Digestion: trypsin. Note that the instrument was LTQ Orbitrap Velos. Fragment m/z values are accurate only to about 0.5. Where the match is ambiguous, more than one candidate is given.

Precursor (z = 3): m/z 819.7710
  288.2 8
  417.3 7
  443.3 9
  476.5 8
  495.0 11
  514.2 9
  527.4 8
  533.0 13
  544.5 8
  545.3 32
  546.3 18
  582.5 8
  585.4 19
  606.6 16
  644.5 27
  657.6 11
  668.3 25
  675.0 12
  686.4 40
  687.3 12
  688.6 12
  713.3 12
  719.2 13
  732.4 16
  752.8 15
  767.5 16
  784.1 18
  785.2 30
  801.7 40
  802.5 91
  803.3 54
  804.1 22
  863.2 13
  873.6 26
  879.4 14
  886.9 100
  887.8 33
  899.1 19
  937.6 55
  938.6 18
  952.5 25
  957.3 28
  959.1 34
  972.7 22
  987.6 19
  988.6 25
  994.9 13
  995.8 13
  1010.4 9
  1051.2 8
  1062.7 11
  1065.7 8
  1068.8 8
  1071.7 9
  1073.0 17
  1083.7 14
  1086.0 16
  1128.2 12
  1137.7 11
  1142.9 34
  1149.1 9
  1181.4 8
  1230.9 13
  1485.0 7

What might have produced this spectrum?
{"ALEEAATPLVSFLQNASAVQELR": "confident, 99%"}

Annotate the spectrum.
y2 at 288.2 | y3 at 417.3 | b4 at 443.3 | y4-H2O at 527.4 | b11-H2O++ at 533.0 | y4 at 545.3 | b6 at 585.4 | b12-H2O++ or y11-NH3++ at 606.6 | y5 at 644.5 | b7-H2O at 668.3 | b7 at 686.4 | b7 13C at 687.3 | y12++ at 688.6 | b15-H2O++ at 784.1 | y7 at 802.5 | y7 13C at 803.3 | b17-H2O++ at 863.2 | y8 at 873.6 | y16++ at 886.9 | b19++ at 957.3 | y18++ at 972.7 | y9 at 987.6 | y20++ at 1073.0 | y21-H2O++ at 1128.2

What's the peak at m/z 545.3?
The annotation at m/z 545.3 is y4, which stands for the last 4 residues (QELR), charge 1+.